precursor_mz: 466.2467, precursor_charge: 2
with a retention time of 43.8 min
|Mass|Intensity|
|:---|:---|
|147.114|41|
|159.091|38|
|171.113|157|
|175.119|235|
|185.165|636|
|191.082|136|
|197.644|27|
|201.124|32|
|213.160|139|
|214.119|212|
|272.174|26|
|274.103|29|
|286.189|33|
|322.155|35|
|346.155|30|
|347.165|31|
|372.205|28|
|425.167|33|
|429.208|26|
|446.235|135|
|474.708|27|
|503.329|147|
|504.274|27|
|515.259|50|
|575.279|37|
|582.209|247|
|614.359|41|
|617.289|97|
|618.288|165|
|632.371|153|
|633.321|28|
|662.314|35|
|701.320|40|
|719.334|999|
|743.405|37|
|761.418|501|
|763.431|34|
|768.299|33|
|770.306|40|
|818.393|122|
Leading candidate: LVGSEVGDR
Match probability: 99%
Mods: none; Molecular formula: C38H66N12O15; Calculated monoisotopic mass: 930.4771 Da; Backbone bonds with an ion: 7 of 8; Protein match: Interferon regulatory factor 3 (IRF3, Q14653); Residues: 228-236; Protein's organism: Homo sapiens; Measured neutral mass: 930.479 Da
Fragment ions:
- 175.119: y1+
- 347.165: y3+
- 446.235: y4+
- 575.279: y5+
- 662.314: y6+
- 719.334: y7+
- 818.393: y8+
- 213.160: b2+
- 429.208: y4-NH3+
- 701.320: y7-H2O+
- 185.165: a2+
- 274.103: internal GSE

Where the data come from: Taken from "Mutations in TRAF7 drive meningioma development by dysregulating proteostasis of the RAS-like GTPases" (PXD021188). Sample organism: Homo sapiens. The study asks how loss of the E3 ubiquitin ligase TRAF7, mutated in meningioma, rewires the proteome of primary meningeal cells. These shotgun proteome runs likely compare TRAF7 knockdown (shTRAF7) with GFP control knockdown (shGFP), in triplicate. Sample details: material: primary meningeal cells; extract: tryptic digest, total proteome. Proteolytic enzyme: trypsin. MS instrument: Q Exactive HF.